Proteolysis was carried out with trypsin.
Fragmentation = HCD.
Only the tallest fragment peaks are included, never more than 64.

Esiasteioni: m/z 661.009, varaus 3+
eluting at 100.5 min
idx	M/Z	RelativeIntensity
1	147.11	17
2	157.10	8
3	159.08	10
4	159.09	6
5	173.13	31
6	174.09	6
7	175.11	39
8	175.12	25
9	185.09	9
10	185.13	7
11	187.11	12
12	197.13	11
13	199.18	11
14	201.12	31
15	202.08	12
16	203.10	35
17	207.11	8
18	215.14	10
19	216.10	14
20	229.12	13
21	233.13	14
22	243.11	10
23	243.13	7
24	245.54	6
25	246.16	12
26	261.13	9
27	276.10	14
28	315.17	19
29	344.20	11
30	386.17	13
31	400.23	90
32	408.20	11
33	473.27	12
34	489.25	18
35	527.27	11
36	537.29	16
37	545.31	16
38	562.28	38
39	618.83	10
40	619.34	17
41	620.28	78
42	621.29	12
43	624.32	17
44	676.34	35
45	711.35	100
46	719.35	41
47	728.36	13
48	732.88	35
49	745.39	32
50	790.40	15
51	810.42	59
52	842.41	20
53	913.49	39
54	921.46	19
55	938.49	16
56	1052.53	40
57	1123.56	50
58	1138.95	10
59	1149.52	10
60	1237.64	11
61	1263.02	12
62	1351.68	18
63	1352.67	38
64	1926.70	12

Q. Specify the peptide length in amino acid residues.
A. Number of residues: 18.

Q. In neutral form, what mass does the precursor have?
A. It comes to 1980.005 Da, via (m/z − 1.00728) × 3.

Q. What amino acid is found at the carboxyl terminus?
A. Arginine, R.

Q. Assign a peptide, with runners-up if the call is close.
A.
* TTNSLIDLANQVSSHPQR - firm

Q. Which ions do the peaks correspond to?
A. internal-SL-CO (173.13); internal-NS-CO (174.09); a2 (175.11); y1 (175.12); b2-H2O (185.09); internal-LA (185.13); internal-VS (187.11); internal-SL (201.12); internal-NS (202.08); b2 (203.10); internal-TN (216.10); internal-ID (229.12); internal-NQ (243.11); internal-NSL (315.17); b4-H2O (386.17); y3 (400.23); y4 (537.29); y10++ (562.28); y11++ (618.83); y5 (624.32); y12++ (676.34); y6 (711.35); y13++ (732.88); y7 (810.42); y8-NH3 (921.46); y8 (938.49); y9 (1052.53); y10 (1123.56); y12 (1351.68)

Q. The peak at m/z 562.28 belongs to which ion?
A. Ion y10++ is the peak at m/z 562.28: the last 10 residues (ANQVSSHPQR), charge 2+.

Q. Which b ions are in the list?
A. b2.

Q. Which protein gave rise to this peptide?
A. Aspartokinase (lysC, Q6MQE3, Bdellovibrio bacteriovorus), residues 46 to 63.